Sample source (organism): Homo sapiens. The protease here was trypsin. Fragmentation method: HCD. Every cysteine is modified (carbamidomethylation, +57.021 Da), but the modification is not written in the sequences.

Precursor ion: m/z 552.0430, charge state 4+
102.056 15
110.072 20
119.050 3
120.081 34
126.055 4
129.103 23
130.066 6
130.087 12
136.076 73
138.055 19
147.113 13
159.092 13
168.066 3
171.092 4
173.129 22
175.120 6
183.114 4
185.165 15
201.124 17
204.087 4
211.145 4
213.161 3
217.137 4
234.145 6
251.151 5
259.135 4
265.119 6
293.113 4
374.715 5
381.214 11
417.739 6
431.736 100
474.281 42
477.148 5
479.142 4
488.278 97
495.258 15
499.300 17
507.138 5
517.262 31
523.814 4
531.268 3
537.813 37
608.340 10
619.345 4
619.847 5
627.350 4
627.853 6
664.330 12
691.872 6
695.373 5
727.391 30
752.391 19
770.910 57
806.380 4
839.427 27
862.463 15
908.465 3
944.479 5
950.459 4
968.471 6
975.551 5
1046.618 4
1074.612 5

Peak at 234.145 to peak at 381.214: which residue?
The match is phenylalanine (F): gap 147.069, residue mass 147.068.

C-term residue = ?
K, lysine.

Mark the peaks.
102.06 (imm. E), 110.07 (imm. H), 120.08 (imm. F), 129.10 (y1-18), 130.09 (y1-17), 136.08 (imm. Y), 147.11 (y1), 173.13 (int(SL-28)), 183.11 (int(SL-18)), 185.17 (int(LV-28)), 201.12 (int(SL)), 213.16 (int(LV)), 234.15 (y2), 251.15 (b2), 265.12 (int(YE-28)), 293.11 (int(YE)), 374.72 (b6^2+), 381.21 (y3), 431.74 (b7^2+), 488.28 (b8^2+), 495.26 (y4), 537.81 (b9^2+), 608.34 (y5), 619.35 (b10^2+), 619.85 (b10^2+ 13C), 695.37 (y6), 752.39 (y7), 839.43 (y8), 862.46 (b7), 950.46 (y9-18), 968.47 (y9), 975.55 (b8), 1046.62 (a9), 1074.61 (b9)

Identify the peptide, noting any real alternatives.
- HLRVNQNLVYESGSLNFSK (almost certain, 99%)

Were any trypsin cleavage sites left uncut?
Count: 1. Location: after R3.